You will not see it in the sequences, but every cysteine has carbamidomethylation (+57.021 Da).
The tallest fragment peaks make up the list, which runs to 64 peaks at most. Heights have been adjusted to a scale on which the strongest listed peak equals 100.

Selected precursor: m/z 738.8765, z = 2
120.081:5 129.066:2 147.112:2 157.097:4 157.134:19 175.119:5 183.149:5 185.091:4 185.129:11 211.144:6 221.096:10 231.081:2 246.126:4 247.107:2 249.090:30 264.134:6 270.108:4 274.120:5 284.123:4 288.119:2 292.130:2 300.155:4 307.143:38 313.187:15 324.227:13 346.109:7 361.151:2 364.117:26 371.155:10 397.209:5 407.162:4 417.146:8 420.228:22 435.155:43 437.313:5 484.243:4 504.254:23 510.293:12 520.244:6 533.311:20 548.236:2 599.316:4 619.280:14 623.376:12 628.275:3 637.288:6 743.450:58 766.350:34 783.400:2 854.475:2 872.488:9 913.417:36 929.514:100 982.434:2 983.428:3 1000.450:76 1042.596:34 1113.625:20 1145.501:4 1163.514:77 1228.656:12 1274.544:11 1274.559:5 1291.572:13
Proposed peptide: M[+15.9949]TDAIGEPILLCK
P(correct): 0.99
Elemental formula: C63H109N15O21S2 | Precursor error: +1.4 ppm | Explained intensity: 59% | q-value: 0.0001 | Protein's organism: Trichoplusia ni
Labelled peaks: [(147.11, "y1 +K"), (307.14, "y2 +C"), (420.23, "y3 +L"), (533.31, "y4 +L"), (743.45, "y6 +PI"), (872.49, "y7 +E"), (929.51, "y8 +G"), (1042.60, "y9 +I"), (1113.63, "y10 +A"), (1228.66, "y11 +D"), (249.09, "b2 +M[+15.9949]T"), (364.12, "b3 +D"), (435.16, "b4 +A"), (548.24, "b5 +I"), (854.48, "y7-H2O"), (185.09, "b2-CH4SO"), (231.08, "b2-H2O"), (346.11, "b3-H2O"), (371.16, "b4-CH4SO"), (417.15, "b4-H2O"), (484.24, "b5-CH4SO"), (221.10, "a2"), (407.16, "a4"), (520.24, "a5"), (157.13, "internal AI-CO"), (183.15, "internal PI-CO"), (185.13, "internal AI"), (211.14, "internal PI"), (246.13, "internal LC-CO"), (270.11, "internal TDA-H2O"), (274.12, "internal LC"), (284.12, "internal GEP"), (288.12, "internal TDA"), (300.16, "internal DAI"), (324.23, "internal PIL"), (397.21, "internal IGEP"), (437.31, "internal PILL")]

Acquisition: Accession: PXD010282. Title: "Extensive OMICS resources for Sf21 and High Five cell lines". Species listed for the study: Spodoptera frugiperda and Trichoplusia ni. Proteins were digested with trypsin. The software merged each recognised isotope cluster into one peak at charge 1.